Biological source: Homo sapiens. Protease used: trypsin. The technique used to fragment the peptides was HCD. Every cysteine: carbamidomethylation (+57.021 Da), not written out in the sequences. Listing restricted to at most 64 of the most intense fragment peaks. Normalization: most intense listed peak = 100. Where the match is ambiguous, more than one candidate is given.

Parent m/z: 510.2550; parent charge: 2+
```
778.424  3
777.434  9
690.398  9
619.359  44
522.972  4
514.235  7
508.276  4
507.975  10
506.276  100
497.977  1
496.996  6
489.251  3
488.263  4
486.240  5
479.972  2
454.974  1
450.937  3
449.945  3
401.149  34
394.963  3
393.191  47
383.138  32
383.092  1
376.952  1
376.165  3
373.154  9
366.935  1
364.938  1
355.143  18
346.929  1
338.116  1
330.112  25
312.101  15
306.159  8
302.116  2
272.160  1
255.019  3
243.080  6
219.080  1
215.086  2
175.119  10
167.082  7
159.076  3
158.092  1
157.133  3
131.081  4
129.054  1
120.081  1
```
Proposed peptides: {"[Gln->pyro-Glu]-QMSAILSMR": "almost certain, 99%"}
Error: +1.4 ppm | Intensity explained: 83% | Source protein: Centrosomal protein kizuna (KIZ, Q2M2Z5) | Neutral mass: 1018.495 Da
Marked peaks: 131.081 [SA-CO internal], 158.092 [y(1)-NH3], 159.076 [SA internal], 175.119 [y(1)], 215.086 [a(2)], 219.080 [MS internal], 243.080 [b(2)], 272.160 [SAI internal], 302.116 [a(3)], 306.159 [y(2)], 312.101 [b(3)-H2O], 330.112 [b(3)], 373.154 [a(4)], 376.165 [y(3)-NH3], 383.138 [b(4)-H2O], 393.191 [y(3)], 401.149 [b(4)], 486.240 [a(5)], 488.263 [y(4)-H2O], 489.251 [y(4)-NH3], 506.276 [y(4)], 514.235 [b(5)], 619.359 [y(5)], 690.398 [y(6)], 777.434 [y(7)]